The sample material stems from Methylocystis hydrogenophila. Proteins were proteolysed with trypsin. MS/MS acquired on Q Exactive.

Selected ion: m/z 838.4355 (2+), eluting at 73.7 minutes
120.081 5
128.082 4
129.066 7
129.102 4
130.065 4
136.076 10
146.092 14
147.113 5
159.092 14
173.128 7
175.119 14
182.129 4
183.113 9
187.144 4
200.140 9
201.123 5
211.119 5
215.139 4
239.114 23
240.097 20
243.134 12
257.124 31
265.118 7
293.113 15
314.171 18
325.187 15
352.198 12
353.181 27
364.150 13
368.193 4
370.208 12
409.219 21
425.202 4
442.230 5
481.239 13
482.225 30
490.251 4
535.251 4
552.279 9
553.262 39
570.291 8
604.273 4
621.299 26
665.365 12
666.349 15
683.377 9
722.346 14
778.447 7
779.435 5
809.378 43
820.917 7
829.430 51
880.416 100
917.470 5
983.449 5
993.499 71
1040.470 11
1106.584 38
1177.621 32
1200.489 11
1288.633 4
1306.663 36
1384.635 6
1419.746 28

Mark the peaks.
175.119 y1 | 409.219 y3 | 621.299 y5 | 722.346 y6 | 809.378 y7 | 880.416 y8 | 993.499 y9 | 1106.584 y10 | 1177.621 y11 | 1306.663 y12 | 1419.746 y13 | 257.124 b2 | 370.208 b3 | 570.291 b5 | 683.377 b6 | 604.273 y5-NH3 | 239.114 b2-H2O | 240.097 b2-NH3 | 352.198 b3-H2O | 353.181 b3-NH3 | 481.239 b4-H2O | 482.225 b4-NH3 | 552.279 b5-H2O | 553.262 b5-NH3 | 665.365 b6-H2O | 666.349 b6-NH3 | 778.447 b7-H2O | 779.435 b7-NH3 | 829.430 prec-H2O(2+) | 215.139 internal IE-CO | 243.134 internal IE | 314.171 internal IEA | 442.230 internal QIEA | 136.076 immonium Y

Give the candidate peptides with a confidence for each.
1. QQIEALIASTPDYAR: confident

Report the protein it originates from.
Uncharacterized protein (EHO51_03135, A0A3G8M1L1, Methylocystis rosea), residues 56 to 70.

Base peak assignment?
The annotation at m/z 880.416 is y8, which stands for the last 8 residues (ASTPDYAR), charge 1+.